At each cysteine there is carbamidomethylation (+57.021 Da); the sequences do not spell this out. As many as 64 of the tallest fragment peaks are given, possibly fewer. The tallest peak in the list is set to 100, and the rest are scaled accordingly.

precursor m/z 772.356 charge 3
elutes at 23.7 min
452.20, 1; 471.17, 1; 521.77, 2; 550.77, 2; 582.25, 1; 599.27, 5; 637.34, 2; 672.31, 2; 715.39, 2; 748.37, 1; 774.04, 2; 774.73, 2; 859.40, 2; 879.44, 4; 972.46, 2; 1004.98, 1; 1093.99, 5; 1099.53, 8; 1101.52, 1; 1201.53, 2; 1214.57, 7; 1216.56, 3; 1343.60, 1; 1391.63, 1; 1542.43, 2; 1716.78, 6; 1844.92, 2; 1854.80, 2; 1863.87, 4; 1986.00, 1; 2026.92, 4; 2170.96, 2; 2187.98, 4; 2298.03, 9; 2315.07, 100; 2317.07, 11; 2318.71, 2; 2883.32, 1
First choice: KCYFPYLEN(+0.98)GYNQNYGRK
Match confidence: 99%
Molecular formula: C105H147N27O31S | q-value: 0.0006 | Stretches of unproven order: P5-Y6, N12-Q13, N14-K18
Peak assignments:
prec 2315.07
y_9 1099.53
y_10 1214.57
y_14 1716.78
b_4 599.27
y_17²⁺ 1093.99
y_16 2026.92
y_15 1863.87
y_7 879.44
b_6 859.40
y_11²⁺ 672.31
b_7 972.46
y_8²⁺ 521.77
y_5 637.34
b_8 1101.52
y_16-H2O²⁺ 1004.98
b_3 452.20
b_4-NH3 582.25
y_6-NH3 748.37
y_11 1343.60

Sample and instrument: The biological source of the sample is Homo sapiens. Digestion was done with trypsin. Data were collected on maXis.